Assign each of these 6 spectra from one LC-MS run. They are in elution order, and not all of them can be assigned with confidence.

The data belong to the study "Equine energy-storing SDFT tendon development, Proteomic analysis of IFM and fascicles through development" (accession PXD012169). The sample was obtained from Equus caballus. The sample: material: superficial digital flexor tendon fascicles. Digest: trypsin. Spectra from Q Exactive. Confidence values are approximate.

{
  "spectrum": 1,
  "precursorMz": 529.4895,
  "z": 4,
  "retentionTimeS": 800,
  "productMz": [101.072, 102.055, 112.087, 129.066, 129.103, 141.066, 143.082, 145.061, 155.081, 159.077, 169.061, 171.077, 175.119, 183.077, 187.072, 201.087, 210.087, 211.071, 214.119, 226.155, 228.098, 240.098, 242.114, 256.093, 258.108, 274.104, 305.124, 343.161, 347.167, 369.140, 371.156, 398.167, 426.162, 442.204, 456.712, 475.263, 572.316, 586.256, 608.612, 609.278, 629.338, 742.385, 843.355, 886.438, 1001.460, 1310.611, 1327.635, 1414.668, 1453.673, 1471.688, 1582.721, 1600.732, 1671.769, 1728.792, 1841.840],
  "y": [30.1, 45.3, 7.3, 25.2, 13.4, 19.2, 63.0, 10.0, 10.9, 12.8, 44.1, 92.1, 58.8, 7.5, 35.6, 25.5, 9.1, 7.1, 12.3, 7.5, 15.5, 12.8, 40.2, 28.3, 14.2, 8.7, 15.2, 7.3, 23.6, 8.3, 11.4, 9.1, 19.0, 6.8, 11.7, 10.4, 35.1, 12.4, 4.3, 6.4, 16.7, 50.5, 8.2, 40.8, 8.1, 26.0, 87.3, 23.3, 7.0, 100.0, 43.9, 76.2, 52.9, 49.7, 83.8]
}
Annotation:
101.072  int GA-CO
102.055  a1
112.087  immonium R-NH3
129.066  int GA
143.082  int P[Oxidation]G-CO
145.061  int GS
155.081  int GP
159.077  a2
169.061  b2-H2O
171.077  int P[Oxidation]G
175.119  y1
183.077  int SP[Oxidation]-H2O
187.072  b2
201.087  int SP[Oxidation]
226.155  int PK
240.098  int GSP[Oxidation]-H2O
242.114  int P[Oxidation]GA
256.093  b3-H2O
258.108  int GSP[Oxidation]
274.104  b3
347.167  y3
369.140  b4-H2O
371.156  int P[Oxidation]GAE
426.162  b5-H2O
442.204  int P[Oxidation]GRD
475.263  y4
572.316  y5
586.256  int P[Oxidation]GRDGS
629.338  y6
742.385  y7
886.438  y9
1001.460  y10
1310.611  y13-NH3
1327.635  y13
1414.668  y14
1453.673  y15-H2O
1471.688  y15
1582.721  y16-H2O
1600.732  y16
1671.769  y17
1728.792  y18
1841.840  y19
Potential peptides: {"EGSP[Oxidation]GAEGSP[Oxidation]GRDGSP[Oxidation]GPKGDR": "75%"}

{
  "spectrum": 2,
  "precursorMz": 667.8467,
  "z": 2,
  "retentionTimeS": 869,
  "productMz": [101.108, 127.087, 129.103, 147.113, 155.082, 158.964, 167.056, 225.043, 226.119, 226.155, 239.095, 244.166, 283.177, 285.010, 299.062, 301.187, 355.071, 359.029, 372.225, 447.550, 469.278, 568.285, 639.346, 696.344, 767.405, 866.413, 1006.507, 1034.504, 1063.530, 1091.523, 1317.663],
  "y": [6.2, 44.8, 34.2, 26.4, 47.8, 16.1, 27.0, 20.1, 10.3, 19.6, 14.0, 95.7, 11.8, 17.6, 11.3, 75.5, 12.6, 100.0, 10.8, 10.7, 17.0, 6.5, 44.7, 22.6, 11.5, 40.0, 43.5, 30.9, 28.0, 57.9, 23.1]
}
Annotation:
101.108  immonium K
127.087  a2
129.103  y1-H2O
147.113  y1
155.082  b2
226.119  b3
226.155  y2-H2O
244.166  y2
283.177  y3-H2O
301.187  y3
372.225  y4
469.278  y5
568.285  b6
639.346  y7
696.344  b8
767.405  y9
866.413  b10
1006.507  a12
1034.504  b12
1063.530  a13
1091.523  b13
Potential peptides: {"GPAGERGAP[Oxidation]GPAGPK": "75%"}

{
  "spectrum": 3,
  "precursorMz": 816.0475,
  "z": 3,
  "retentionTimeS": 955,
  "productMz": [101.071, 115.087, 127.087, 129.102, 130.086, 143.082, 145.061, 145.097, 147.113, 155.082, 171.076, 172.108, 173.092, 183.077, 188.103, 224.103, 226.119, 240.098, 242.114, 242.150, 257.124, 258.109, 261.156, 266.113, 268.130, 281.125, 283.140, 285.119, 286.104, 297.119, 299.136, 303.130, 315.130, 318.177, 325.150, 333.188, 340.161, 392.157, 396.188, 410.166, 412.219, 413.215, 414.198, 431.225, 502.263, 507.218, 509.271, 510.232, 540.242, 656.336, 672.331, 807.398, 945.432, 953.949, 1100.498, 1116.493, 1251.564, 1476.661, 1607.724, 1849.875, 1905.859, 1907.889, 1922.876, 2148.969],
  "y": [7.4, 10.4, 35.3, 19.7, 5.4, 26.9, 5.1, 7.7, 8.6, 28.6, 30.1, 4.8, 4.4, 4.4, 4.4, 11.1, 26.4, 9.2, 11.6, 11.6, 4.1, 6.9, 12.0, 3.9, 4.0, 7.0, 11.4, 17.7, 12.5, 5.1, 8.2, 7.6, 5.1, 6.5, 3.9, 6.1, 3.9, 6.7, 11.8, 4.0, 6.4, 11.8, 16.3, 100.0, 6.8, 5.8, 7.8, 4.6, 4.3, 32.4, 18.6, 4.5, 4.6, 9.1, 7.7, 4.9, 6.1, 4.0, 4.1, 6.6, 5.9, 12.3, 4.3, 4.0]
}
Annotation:
101.071  immonium Q
127.087  int GP-CO
129.102  y1-H2O
130.086  y1-NH3
143.082  a2
145.061  int SG
147.113  y1
155.082  int GP
171.076  b2
224.103  int SGP-H2O
226.119  int PQ
240.098  b3-H2O
242.114  int SGP
258.109  b3
261.156  y2
268.130  int GPP[Oxidation]
283.140  int GPQ
285.119  int P[Oxidation]GN
297.119  b4-H2O
299.136  int GPSG
315.130  b4
318.177  y3
325.150  int GPP[Oxidation]G
340.161  int GPQG
413.215  y4-H2O
414.198  y4-NH3
431.225  y4
502.263  y5
540.242  b6
672.331  y7
945.432  y10
953.949  y21 2+
1116.493  y12
1849.875  y20
Potential peptides: {"GP[Oxidation]SGPQGPSGPP[Oxidation]GPKGNSGEP[Oxidation]GAP[Oxidation]GNK": "20%", "GPSGP[Oxidation]QGPSGPP[Oxidation]GPKGNSGEP[Oxidation]GAP[Oxidation]GNK": "10%"}
Positional isomers that this scan does not fully resolve.

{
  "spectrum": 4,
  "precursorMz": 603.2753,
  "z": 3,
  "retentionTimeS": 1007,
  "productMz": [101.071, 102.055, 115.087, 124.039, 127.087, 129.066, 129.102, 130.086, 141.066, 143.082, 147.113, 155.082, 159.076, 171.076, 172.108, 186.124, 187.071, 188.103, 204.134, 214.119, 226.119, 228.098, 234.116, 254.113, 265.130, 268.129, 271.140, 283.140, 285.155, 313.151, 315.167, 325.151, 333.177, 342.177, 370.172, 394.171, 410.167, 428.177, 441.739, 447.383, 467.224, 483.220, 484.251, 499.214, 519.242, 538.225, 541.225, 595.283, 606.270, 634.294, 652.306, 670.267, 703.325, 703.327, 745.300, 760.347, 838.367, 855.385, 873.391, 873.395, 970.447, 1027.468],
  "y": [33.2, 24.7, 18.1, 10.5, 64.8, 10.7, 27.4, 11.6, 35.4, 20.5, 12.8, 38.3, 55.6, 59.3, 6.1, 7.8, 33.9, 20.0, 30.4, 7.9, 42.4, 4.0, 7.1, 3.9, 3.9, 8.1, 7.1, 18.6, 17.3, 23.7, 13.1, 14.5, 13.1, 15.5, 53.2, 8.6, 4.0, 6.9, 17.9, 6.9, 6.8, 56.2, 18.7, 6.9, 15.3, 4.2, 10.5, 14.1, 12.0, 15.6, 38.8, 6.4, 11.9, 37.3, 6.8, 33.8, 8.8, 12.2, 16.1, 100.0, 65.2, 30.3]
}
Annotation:
101.071  immonium Q
102.055  immonium E
129.102  y1-H2O
130.086  y1-NH3
147.113  y1
159.076  a2
186.124  y2-H2O
187.071  b2
204.134  y2
226.119  int AGP
268.129  int GPP[Oxidation]
283.140  int GPQ
313.151  int P[Oxidation]GAA
315.167  y3-H2O
325.151  int GPP[Oxidation]G
333.177  y3
370.172  int P[Oxidation]GAAG
410.167  b5-H2O
428.177  b5
467.224  int P[Oxidation]GAAGP
499.214  b6
519.242  y5
538.225  b7-H2O
541.225  int P[Oxidation]GPSGE
606.270  y6
703.325  y7
760.347  y8
838.367  b10
855.385  y9-H2O
873.395  y9
970.447  y10
1027.468  y11
Potential peptides: {"GEP[Oxidation]GAAGPQGPP[Oxidation]GPSGEEGK": "75%"}

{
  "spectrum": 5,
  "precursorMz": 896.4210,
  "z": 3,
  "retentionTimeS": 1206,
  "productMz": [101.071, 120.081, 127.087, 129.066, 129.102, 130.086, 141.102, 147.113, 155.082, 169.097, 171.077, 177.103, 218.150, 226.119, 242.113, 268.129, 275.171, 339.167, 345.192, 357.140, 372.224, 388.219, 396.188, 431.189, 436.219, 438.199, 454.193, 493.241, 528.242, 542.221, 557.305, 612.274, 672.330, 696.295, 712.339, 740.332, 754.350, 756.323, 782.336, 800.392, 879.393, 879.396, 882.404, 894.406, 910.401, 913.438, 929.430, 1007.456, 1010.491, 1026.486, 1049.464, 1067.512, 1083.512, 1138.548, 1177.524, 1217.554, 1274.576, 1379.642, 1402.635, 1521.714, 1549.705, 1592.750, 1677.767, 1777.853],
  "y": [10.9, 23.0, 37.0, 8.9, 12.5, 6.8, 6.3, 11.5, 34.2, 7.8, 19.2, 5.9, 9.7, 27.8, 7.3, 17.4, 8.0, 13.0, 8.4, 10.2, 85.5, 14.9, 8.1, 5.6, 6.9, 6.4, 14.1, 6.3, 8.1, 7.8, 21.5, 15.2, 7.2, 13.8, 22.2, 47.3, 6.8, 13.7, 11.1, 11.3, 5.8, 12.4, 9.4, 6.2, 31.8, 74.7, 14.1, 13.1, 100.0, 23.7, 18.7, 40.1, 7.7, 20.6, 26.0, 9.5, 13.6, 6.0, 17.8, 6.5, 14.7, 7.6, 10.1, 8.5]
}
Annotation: no ion series assigned
Potential peptides: no peptide assigned

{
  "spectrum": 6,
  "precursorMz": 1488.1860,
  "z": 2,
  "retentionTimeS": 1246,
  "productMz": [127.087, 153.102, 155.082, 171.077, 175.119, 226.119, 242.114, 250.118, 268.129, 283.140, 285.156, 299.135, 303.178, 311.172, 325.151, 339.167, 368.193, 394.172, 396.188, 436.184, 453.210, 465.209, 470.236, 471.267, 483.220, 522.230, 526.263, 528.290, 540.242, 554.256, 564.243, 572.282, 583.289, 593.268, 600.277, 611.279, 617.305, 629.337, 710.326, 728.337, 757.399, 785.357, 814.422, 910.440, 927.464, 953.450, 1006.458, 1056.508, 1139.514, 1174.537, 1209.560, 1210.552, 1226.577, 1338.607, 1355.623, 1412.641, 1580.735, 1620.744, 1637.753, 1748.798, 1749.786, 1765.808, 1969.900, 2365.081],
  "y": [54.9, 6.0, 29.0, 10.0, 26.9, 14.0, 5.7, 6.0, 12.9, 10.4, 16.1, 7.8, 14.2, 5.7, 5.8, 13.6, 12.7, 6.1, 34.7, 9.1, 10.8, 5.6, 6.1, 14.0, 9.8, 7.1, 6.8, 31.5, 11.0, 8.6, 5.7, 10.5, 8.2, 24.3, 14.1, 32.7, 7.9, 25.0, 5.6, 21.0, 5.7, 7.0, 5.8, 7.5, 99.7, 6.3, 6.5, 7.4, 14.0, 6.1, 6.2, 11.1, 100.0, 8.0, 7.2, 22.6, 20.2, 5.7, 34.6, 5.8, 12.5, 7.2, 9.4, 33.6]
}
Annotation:
127.087  a2
155.082  b2
171.077  int P[Oxidation]G
175.119  y1
226.119  int PQ
242.114  int P[Oxidation]GA
250.118  b3-H2O
268.129  b3
283.140  int GPQ
299.135  int P[Oxidation]GQ
303.178  y3
325.151  b4
339.167  int PP[Oxidation]GA
368.193  a5
396.188  b5
453.210  int P[Oxidation]GPQG
465.209  b6-H2O
471.267  y5
483.220  b6
522.230  b7-H2O
528.290  y6
540.242  b7
554.256  int P[Oxidation]GQTGP
593.268  b8-H2O
600.277  int P[Oxidation]GPQGF
611.279  b8
629.337  y7
757.399  y8
814.422  y9
910.440  y10-NH3
927.464  y10
1006.458  b12
1056.508  y11
1174.537  y25-NH3 2+
1209.560  y13-NH3
1210.552  b14
1226.577  y13
1338.607  b15
1355.623  y14
1412.641  y15
1580.735  y17
1620.744  b19
1637.753  y18
1748.798  y19-NH3
1749.786  b20
1765.808  y19
1969.900  y21
2365.081  y25
Potential peptides: {"GPP[Oxidation]GASGAP[Oxidation]GPQGFQGPAGEP[Oxidation]GEP[Oxidation]GQTGPAGAR": "65%"}